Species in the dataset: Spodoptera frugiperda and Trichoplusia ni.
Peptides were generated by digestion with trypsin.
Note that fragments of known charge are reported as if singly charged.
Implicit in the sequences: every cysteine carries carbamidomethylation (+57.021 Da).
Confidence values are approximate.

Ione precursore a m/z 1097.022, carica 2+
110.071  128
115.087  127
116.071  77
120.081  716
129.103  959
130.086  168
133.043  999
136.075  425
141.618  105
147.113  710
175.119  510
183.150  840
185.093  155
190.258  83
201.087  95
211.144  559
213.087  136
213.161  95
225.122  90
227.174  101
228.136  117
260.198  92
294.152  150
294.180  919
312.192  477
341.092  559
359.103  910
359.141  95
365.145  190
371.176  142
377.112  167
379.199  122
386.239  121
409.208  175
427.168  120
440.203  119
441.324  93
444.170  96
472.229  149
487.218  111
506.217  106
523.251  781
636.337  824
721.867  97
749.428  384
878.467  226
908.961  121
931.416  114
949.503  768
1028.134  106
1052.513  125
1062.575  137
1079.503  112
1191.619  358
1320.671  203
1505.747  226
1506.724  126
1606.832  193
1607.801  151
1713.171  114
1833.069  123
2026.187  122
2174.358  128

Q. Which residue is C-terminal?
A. Lysine, i.e. K.

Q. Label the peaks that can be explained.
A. imm F = 120.081; y1-H2O = 129.103; y1-NH3 = 130.086; imm C(cam) = 133.043; y1 = 147.113; PL-CO internal = 183.150; AE internal = 201.087; PL internal = 211.144; II internal = 227.174; IN internal = 228.136; y2 = 294.180; PLT internal = 312.192; b3-H2O = 359.103; CPL internal = 371.176; b3 = 377.112; y3 = 409.208; GQEE internal = 444.170; y4-NH3 = 506.217; y4 = 523.251; y5 = 636.337; y6 = 749.428; y7 = 878.467; y16^2 = 908.961; y8 = 949.503; y9 = 1062.575; y10 = 1191.619; y11 = 1320.671; y13 = 1505.747

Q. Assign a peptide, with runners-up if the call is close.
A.
- ESCPLTGQEELAEIINDFK [high]